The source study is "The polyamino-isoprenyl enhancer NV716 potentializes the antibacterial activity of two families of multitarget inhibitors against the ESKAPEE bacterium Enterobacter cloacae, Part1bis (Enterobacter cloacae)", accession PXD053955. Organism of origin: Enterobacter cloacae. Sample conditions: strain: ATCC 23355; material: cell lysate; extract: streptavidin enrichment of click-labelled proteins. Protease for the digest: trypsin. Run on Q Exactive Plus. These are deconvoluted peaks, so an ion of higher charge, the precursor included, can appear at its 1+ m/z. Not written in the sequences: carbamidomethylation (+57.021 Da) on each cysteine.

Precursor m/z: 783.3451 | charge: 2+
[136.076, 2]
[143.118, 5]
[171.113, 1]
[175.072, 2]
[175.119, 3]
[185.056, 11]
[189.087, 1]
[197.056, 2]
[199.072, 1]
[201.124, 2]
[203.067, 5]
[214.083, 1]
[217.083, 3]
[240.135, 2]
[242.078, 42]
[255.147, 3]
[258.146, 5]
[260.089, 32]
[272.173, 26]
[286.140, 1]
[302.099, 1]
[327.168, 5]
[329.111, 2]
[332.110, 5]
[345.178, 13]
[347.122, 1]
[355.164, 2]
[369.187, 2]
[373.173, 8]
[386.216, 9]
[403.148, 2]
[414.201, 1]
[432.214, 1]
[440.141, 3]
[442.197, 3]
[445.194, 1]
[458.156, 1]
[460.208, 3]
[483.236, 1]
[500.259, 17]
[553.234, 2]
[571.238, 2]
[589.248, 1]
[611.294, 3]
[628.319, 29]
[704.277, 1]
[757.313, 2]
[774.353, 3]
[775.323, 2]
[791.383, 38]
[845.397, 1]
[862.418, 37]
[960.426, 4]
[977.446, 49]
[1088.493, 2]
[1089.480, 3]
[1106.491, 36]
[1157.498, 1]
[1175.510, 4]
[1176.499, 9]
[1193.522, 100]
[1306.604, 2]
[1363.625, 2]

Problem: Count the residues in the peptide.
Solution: Its length is 14 residues.

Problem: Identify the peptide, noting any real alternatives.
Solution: DSGLSEDAYQNNPR
Estimated confidence: very strong, 99%
Not ruled out: none

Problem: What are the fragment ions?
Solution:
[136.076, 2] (immonium Y)
[143.118, 5] (internal GL-28)
[171.113, 1] (internal GL)
[175.072, 2] (a2)
[175.119, 3] (y1)
[185.056, 11] (b2-18)
[189.087, 1] (internal SE-28)
[197.056, 2] (?)
[199.072, 1] (internal SE-18)
[201.124, 2] (internal LS)
[203.067, 5] (b2)
[214.083, 1] (?)
[217.083, 3] (internal SE)
[240.135, 2] (internal SGL-18)
[242.078, 42] (b3-18)
[255.147, 3] (y2-17)
[258.146, 5] (internal SGL)
[260.089, 32] (b3)
[272.173, 26] (y2)
[286.140, 1] (?)
[302.099, 1] (?)
[327.168, 5] (?)
[329.111, 2] (?)
[332.110, 5] (internal SED)
[345.178, 13] (a4)
[347.122, 1] (?)
[355.164, 2] (b4-18)
[369.187, 2] (y3-17)
[373.173, 8] (b4)
[386.216, 9] (y3)
[403.148, 2] (internal SEDA)
[414.201, 1] (?)
[432.214, 1] (?)
[440.141, 3] (?)
[442.197, 3] (b5-18)
[445.194, 1] (internal LSED)
[458.156, 1] (?)
[460.208, 3] (b5)
[483.236, 1] (y4-17)
[500.259, 17] (y4)
[553.234, 2] (?)
[571.238, 2] (b6-18)
[589.248, 1] (b6)
[611.294, 3] (y5-17)
[628.319, 29] (y5)
[704.277, 1] (b7)
[757.313, 2] (?)
[774.353, 3] (?)
[775.323, 2] (?)
[791.383, 38] (y6)
[845.397, 1] (y7-17)
[862.418, 37] (y7)
[960.426, 4] (y8-17)
[977.446, 49] (y8)
[1088.493, 2] (?)
[1089.480, 3] (?)
[1106.491, 36] (y9)
[1157.498, 1] (?)
[1175.510, 4] (y10-18)
[1176.499, 9] (y10-17)
[1193.522, 100] (y10)
[1306.604, 2] (y11)
[1363.625, 2] (y12)

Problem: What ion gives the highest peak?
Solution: The ion y10 gives the peak at m/z 1193.522; it corresponds to the last 10 residues (SEDAYQNNPR), charge 1+.

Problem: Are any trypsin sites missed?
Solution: None.